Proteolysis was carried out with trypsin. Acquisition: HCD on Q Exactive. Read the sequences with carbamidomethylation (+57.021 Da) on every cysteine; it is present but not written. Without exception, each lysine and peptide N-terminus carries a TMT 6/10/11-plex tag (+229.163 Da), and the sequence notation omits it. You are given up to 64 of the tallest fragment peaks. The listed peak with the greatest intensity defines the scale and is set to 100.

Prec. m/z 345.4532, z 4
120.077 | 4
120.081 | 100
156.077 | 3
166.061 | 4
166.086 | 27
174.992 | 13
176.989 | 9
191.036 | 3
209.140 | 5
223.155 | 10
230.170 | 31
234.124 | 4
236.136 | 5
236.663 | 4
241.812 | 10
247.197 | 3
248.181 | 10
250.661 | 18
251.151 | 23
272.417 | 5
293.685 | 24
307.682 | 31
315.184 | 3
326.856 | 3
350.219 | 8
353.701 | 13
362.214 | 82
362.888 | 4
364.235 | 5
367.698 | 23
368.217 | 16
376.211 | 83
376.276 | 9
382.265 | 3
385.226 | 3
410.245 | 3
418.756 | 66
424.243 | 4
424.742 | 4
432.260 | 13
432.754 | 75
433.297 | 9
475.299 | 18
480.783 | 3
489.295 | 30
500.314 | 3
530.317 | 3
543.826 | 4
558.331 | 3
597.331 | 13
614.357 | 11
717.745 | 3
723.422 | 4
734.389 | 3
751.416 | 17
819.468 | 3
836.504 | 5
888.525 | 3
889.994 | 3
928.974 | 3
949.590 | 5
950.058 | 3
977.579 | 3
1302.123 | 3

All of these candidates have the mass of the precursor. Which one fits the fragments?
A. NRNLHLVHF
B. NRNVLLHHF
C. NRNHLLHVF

Choice C (NRNHLLHVF). Matched b and y ions stand at 8 for A, 5 for B and 10 for C.

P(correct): 0.99
Explained peaks:
m/z 120.081: F immonium
m/z 166.086: y1
m/z 223.155: internal-HL-CO
m/z 230.170: cleaved tag
m/z 250.661: b2++
m/z 251.151: internal-HL
m/z 307.682: b3++
m/z 350.219: internal-LHV
m/z 364.235: internal-HLL
m/z 367.698: b4-NH3++
m/z 376.211: b4++
m/z 424.243: b5-NH3++
m/z 424.742: b5-NH3++ 13C
m/z 432.754: b5++
m/z 480.783: b6-NH3++
m/z 489.295: b6++
m/z 500.314: b2
m/z 597.331: b3-NH3
m/z 614.357: b3
m/z 723.422: a4
m/z 734.389: b4-NH3
m/z 751.416: b4
m/z 949.590: a6
m/z 977.579: b6